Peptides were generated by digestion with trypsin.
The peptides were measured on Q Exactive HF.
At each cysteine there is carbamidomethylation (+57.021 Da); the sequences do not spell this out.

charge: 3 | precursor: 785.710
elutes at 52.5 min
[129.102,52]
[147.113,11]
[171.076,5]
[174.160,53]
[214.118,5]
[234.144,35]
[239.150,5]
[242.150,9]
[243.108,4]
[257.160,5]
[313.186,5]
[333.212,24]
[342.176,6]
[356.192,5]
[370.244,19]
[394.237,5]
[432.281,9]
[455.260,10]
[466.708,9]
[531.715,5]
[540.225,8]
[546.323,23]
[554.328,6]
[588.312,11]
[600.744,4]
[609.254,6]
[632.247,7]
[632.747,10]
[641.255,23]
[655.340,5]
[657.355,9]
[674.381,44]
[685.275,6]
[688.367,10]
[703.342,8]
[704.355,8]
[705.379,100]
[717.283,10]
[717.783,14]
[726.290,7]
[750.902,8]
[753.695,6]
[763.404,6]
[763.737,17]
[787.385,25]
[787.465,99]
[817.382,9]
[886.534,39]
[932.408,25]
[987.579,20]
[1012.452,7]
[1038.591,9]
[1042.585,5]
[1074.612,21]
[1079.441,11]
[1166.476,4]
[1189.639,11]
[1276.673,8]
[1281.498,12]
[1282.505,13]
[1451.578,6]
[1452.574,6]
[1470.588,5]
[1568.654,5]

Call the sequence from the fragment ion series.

Taking the precursor at m/z 785.710 with its charge of 3+, we get a neutral mass of 2354.108 Da.

The y ladder begins at 19.018 (water plus a proton) and is read from the C-terminus:
y1 147.113: +128.095 = K
y2 234.144: +87.031 = S
y3 333.212: +99.068 = V
y4 432.281: +99.069 = V
y5 546.323: +114.042 = N
y6 674.381: +128.058 = Q
y7 787.465: +113.084 = L/I
y8 886.534: +99.069 = V
y9 987.579: +101.045 = T
y10 1074.612: +87.033 = S
y11 1189.639: +115.027 = D
y12 1276.673: +87.034 = S
End of the y ladder to MH+: 1078.44 = an unassigned stretch

b series, N-terminal end first, starting from the mass of a proton (1.007):
b2 257.160: +256.153 = a gap consistent with K + Q
b3 370.244: +113.084 = L/I
b? 588.312: +218.068 = a gap consistent with A + M(+15.99), or M + S
b? 703.342: +115.030 = D
b? 817.382: +114.040 = N
b? 932.408: +115.026 = D
b? 1079.441: +147.033 = M(+15.99)
b? 1166.476: +87.035 = S
b? 1281.498: +115.022 = D
b? 1568.654: +287.156 = a gap consistent with M + R

These singly charged ions give only part of the sequence: (256.153 Da)L(218.068 Da)DNDM[Oxidation]SDSTVLQNVVSK. Mass does not tell L from I, so L stands for either.

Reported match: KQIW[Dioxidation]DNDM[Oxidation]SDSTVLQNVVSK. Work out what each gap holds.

Gap 256.153 -> KQ (256.154)
Gap 218.068 -> W[Dioxidation] (218.069)
The whole peptide comes to 2354.106 Da, against 2354.108 measured.

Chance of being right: 0.90
Interpreted peaks: y1-H2O at 129.102 | y1 at 147.113 | int(NV) at 214.118 | y2 at 234.144 | b2-H2O at 239.150 | int(QI) at 242.150 | int(QN) at 243.108 | b2 at 257.160 | int(NVV) at 313.186 | y3 at 333.212 | int(QNV) at 342.176 | int(LQN) at 356.192 | b3 at 370.244 | y7++ at 394.237 | y4 at 432.281 | int(VLQN) at 455.260 | b7++ at 466.708 | b8-NH3++ at 531.715 | b8++ at 540.225 | y5 at 546.323 | b4 at 588.312 | b10-H2O++ at 632.247 | b10-NH3++ at 632.747 | b10++ at 641.255 | y6-NH3 at 657.355 | y6 at 674.381 | b5 at 703.342 | b12-H2O++ at 726.290 | y7 at 787.465 | b6 at 817.382 | y8 at 886.534 | b7 at 932.408 | y9 at 987.579 | y10 at 1074.612 | b8 at 1079.441 | b9 at 1166.476 | y11 at 1189.639 | y12 at 1276.673 | b10 at 1281.498 | b10 isotope at 1282.505 | b12-H2O at 1451.578 | b12-H2O isotope at 1452.574 | b13 at 1568.654